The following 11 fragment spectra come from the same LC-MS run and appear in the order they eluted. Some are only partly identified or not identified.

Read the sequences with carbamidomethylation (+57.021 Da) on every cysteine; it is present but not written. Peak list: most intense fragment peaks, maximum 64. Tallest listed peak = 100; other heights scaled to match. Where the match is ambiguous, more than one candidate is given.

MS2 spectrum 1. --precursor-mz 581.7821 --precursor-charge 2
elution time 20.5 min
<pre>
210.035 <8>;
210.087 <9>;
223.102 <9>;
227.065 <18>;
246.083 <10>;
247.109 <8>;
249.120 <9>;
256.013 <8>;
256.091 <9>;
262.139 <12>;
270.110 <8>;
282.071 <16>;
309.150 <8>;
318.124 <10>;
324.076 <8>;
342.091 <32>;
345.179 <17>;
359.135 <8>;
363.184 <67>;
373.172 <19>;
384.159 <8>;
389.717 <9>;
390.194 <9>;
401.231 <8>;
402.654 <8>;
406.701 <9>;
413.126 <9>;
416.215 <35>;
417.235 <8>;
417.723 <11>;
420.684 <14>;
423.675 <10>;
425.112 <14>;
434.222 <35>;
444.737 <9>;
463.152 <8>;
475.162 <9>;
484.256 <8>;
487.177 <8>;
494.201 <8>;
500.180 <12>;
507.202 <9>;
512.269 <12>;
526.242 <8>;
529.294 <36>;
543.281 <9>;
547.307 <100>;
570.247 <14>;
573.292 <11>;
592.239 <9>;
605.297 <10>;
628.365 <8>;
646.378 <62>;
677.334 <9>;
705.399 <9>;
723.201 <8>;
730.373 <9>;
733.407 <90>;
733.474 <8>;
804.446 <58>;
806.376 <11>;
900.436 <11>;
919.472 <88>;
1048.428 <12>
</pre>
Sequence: DQDASVIATDK
Posterior probability: 0.99
Identified fragments:
227.065  b(2)-NH3
262.139  y(2)
342.091  b(3)-NH3
345.179  y(3)-H2O
363.184  y(3)
373.172  DASV internal
413.126  b(4)-NH3
416.215  y(4)-H2O
434.222  y(4)
529.294  y(5)-H2O
547.307  y(5)
628.365  y(6)-H2O
646.378  y(6)
733.407  y(7)
804.446  y(8)
919.472  y(9)

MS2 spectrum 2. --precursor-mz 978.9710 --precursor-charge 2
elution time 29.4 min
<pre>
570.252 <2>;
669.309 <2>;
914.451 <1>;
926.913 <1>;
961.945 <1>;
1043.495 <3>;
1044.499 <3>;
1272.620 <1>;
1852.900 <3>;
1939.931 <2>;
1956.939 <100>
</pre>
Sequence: VNEGSTVNLPCDRPPSSK
Posterior probability: 0.60
Identified fragments:
570.252  b(6)-H2O
669.309  b(7)-H2O
914.451  b(9)
1043.495  y(9)
1044.499  y(9) isotope
1956.939  precursor

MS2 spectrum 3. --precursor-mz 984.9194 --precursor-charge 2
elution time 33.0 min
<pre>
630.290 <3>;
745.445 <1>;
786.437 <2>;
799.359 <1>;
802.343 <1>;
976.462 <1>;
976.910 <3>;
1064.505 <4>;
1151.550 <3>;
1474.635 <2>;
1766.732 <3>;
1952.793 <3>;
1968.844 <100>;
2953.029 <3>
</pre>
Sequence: TTYECYSGYTLHGSSSR
Posterior probability: 0.90
Identified fragments:
630.290  y(6)
802.343  y(14) 2+
1064.505  y(10)
1151.550  y(11)
1474.635  y(13)
1766.732  y(15)

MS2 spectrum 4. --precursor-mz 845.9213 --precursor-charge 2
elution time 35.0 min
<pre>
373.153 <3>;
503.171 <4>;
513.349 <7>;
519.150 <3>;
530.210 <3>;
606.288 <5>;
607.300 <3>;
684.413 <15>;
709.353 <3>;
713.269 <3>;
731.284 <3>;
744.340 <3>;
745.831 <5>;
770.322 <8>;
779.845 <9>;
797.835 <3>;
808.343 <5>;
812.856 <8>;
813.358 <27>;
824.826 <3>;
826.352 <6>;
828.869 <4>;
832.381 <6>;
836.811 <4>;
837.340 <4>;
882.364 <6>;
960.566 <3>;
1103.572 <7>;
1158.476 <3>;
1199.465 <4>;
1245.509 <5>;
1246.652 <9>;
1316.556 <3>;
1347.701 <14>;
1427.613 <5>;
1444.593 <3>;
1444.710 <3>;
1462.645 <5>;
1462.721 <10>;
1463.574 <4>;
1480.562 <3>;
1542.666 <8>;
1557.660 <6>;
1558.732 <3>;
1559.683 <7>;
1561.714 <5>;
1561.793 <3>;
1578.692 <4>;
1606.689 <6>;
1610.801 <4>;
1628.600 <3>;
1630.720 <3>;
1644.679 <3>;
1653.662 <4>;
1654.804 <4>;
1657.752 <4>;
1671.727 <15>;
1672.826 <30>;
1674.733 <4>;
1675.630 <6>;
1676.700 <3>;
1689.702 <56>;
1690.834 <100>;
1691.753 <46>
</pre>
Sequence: EVDTGNDIYGNPIKR
Posterior probability: 0.90
Identified fragments:
513.349  y(4)
684.413  y(6)
713.269  b(7)-H2O
731.284  b(7)
826.352  b(8)-H2O
960.566  y(8)
1246.652  y(11)
1347.701  y(12)
1444.710  y(13)-H2O
1462.721  y(13)
1561.793  y(14)
1690.834  precursor

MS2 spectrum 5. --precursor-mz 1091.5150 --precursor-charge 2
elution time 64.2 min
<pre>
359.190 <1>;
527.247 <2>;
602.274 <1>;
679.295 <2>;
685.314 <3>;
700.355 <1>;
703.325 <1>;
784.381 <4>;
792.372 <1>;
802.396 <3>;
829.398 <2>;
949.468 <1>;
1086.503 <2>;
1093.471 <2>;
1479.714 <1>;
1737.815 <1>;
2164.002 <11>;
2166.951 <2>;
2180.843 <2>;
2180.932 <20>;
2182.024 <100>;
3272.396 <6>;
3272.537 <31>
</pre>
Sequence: GTGEVTGTVFFEQEGDNAPVK
Posterior probability: 0.90
Identified fragments:
527.247  b(6)-H2O
602.274  b(7)
685.314  b(8)-H2O
700.355  y(7)
703.325  b(8)
784.381  b(9)-H2O
802.396  b(9)
829.398  y(8)
949.468  b(10)
1086.503  y(10)
1479.714  y(13)
2182.024  precursor

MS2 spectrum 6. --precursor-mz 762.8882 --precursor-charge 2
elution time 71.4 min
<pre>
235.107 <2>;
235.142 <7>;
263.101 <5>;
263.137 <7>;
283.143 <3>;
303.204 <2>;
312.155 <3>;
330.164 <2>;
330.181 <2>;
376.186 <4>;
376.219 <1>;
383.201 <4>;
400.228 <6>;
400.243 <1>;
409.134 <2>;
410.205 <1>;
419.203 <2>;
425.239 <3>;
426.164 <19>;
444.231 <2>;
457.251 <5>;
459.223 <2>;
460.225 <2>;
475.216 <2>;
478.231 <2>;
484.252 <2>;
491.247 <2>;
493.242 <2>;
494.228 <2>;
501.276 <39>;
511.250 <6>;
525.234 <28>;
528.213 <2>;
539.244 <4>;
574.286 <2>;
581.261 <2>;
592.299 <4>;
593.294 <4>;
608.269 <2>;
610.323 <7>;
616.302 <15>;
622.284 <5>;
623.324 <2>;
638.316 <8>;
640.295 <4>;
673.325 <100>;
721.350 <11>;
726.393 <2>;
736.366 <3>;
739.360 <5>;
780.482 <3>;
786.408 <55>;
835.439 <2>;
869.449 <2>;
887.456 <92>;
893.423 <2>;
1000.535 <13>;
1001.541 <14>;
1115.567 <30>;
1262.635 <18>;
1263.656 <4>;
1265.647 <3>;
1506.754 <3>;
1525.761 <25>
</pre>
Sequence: VYFDITIGDTPAGR
Posterior probability: 0.99
Identified fragments:
235.107  FD-CO internal
235.142  a(2)
263.101  FD internal
263.137  b(2)
312.155  DIT-H2O internal
330.164  DIT internal
376.186  FDI internal
383.201  y(4)-NH3
400.228  y(4)
410.205  b(3)
426.164  YFD internal
444.231  y(9) 2+
484.252  y(5)-NH3
501.276  y(5)
525.234  b(4)
539.244  YFDI internal
610.323  a(5)
616.302  y(6)
638.316  b(5)
673.325  y(7)
721.350  b(6)-H2O
739.360  b(6)
786.408  y(8)
869.449  y(9)-H2O
887.456  y(9)
1000.535  y(10)
1001.541  y(10) isotope
1115.567  y(11)
1262.635  y(12)

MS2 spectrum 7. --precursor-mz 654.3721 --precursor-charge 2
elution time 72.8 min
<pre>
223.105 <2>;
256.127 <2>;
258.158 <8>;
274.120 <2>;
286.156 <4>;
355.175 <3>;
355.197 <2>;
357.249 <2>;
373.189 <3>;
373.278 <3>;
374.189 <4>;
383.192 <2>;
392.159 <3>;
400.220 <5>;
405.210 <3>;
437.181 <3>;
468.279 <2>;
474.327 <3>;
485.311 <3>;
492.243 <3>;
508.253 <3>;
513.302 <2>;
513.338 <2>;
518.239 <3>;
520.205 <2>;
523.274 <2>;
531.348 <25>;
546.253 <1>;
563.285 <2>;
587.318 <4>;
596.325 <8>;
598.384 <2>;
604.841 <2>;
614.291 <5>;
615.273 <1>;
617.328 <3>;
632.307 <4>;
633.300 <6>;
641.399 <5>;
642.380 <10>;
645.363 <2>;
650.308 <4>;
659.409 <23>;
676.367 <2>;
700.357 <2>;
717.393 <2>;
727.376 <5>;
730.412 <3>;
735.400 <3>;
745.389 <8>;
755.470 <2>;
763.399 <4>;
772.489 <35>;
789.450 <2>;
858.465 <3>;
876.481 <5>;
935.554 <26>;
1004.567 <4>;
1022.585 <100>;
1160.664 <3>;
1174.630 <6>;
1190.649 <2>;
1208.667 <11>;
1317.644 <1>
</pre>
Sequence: VWSYLQGTLLK
Posterior probability: 0.99
Identified fragments:
258.158  a(2)
274.120  WS internal
286.156  b(2)
355.175  b(3)-H2O
373.189  b(3)
373.278  y(3)
400.220  LQGT internal
405.210  YLQ internal
437.181  WSY internal
468.279  y(8) 2+
474.327  y(4)
492.243  SYLQ internal
513.338  y(5)-H2O
518.239  b(4)-H2O
531.348  y(5)
596.325  y(10)-NH3 2+
604.841  y(10) 2+
641.399  y(6)-H2O
642.380  y(6)-NH3
645.363  precursor-H2O 2+
659.409  y(6)
755.470  y(7)-NH3
772.489  y(7)
935.554  y(8)
1004.567  y(9)-H2O
1022.585  y(9)
1190.649  y(10)-H2O
1208.667  y(10)

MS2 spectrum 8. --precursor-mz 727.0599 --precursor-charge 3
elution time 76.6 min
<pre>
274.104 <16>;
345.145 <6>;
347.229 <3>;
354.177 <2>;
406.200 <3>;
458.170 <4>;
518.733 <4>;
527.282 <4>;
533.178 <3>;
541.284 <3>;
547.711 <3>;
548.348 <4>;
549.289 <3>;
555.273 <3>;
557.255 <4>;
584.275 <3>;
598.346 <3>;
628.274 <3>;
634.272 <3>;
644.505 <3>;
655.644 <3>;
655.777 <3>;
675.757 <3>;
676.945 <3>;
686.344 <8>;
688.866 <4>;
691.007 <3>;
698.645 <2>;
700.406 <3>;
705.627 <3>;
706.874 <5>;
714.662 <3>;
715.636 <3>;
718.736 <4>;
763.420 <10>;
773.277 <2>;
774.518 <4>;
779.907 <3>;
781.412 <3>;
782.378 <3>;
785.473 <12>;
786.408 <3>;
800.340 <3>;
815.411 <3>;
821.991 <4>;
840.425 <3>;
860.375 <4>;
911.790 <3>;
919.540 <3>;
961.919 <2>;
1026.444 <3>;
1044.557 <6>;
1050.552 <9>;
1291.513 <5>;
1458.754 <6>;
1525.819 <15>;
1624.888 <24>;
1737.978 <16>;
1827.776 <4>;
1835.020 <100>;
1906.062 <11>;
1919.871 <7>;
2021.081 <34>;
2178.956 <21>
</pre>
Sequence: SADAPLVIRPDSGDPLDTVLK
Posterior probability: 0.90
Identified fragments:
274.104  b(3)
345.145  b(4)
527.282  a(6)
555.273  b(6)
706.874  y(13) 2+
763.420  y(14) 2+
785.473  y(7)
1044.557  y(10)
1525.819  y(14)
1624.888  y(15)
1737.978  y(16)
1835.020  y(17)
1906.062  y(18)
2021.081  y(19)

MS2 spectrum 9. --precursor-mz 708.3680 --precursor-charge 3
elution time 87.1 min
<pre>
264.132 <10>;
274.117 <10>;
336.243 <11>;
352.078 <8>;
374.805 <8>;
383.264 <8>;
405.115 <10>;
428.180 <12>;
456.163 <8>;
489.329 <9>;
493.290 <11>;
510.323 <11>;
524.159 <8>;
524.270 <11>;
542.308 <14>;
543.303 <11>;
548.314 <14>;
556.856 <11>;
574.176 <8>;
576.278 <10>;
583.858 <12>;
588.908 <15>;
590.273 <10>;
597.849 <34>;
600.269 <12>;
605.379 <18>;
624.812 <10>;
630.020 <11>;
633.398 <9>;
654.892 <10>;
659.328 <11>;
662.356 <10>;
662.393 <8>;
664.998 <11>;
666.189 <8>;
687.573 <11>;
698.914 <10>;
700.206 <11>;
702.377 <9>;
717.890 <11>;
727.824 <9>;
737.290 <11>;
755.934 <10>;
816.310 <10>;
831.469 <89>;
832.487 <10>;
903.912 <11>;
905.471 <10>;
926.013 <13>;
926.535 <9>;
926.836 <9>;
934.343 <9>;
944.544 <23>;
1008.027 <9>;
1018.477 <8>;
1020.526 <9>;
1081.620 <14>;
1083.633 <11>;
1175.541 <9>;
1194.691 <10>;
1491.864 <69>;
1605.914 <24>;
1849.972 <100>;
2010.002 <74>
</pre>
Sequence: LCDENPSILHLPELGFLR
Posterior probability: 0.99
Identified fragments:
274.117  b(2)
548.314  PSILH internal
590.273  b(10) 2+
597.849  y(10) 2+
605.379  y(5)
702.377  precursor-H2O 3+
816.310  b(7)
831.469  y(7)
926.535  y(8)-H2O
944.544  y(8)
1081.620  y(9)
1194.691  y(10)
1491.864  y(13)
1605.914  y(14)
1849.972  y(16)
2010.002  y(17)

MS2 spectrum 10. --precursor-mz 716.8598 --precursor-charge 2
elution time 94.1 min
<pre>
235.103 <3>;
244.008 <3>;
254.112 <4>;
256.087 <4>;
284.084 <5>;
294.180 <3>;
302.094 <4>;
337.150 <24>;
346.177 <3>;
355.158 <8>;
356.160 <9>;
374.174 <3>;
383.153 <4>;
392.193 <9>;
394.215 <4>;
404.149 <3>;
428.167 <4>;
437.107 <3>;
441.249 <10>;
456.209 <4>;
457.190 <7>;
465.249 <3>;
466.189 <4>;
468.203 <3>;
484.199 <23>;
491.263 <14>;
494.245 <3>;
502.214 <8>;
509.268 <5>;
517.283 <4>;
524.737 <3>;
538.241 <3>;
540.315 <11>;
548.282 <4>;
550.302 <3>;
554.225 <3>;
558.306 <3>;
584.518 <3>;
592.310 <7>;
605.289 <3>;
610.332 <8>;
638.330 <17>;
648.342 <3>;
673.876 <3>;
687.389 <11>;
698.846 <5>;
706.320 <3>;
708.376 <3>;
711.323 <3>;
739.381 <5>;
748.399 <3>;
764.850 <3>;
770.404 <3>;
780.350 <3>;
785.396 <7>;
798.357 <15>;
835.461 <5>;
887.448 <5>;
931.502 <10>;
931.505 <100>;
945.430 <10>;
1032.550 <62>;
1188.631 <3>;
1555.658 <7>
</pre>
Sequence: EDGVTPFFVFFK
Posterior probability: 0.99
Identified fragments:
284.084  b(3)-H2O
294.180  y(2)
302.094  b(3)
346.177  TPF internal
383.153  b(4)-H2O
392.193  PFF internal
441.249  y(3)
484.199  b(5)-H2O
491.263  PFFV internal
502.214  b(5)
540.315  y(4)
638.330  PFFVF internal
687.389  y(5)
785.396  PFFVFF internal
931.505  y(7)
1032.550  y(8)
1188.631  y(10)

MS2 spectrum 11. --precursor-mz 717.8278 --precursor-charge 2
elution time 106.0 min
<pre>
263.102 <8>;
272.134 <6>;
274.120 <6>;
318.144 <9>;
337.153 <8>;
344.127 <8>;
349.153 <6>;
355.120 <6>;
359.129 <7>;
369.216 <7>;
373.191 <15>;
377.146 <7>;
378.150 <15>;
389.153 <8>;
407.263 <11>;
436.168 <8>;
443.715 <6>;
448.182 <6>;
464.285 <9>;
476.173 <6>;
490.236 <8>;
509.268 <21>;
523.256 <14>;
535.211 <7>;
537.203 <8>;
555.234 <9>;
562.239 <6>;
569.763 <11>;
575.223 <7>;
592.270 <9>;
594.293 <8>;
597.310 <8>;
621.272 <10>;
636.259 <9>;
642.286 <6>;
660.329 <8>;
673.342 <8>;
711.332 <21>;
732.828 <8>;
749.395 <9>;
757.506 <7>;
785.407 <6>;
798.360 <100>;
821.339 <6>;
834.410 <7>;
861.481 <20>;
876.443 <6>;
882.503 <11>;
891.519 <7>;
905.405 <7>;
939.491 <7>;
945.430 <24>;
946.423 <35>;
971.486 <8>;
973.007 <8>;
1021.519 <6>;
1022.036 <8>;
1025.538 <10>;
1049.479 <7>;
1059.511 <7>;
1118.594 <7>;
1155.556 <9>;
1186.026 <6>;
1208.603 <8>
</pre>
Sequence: DFNLFSSDGYAAK
Posterior probability: 0.99
Identified fragments:
263.102  b(2)
349.153  a(3)
359.129  b(3)-H2O
377.146  b(3)
490.236  b(4)
509.268  y(5)
660.329  y(12) 2+
711.332  y(7)
798.360  y(8)
945.430  y(9)

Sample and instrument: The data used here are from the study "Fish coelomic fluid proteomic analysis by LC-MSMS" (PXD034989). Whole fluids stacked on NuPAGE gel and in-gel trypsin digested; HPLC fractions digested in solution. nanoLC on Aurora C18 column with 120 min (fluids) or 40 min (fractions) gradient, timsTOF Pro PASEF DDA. Protein digestion was performed with trypsin. Instrument of acquisition: timsTOF Pro.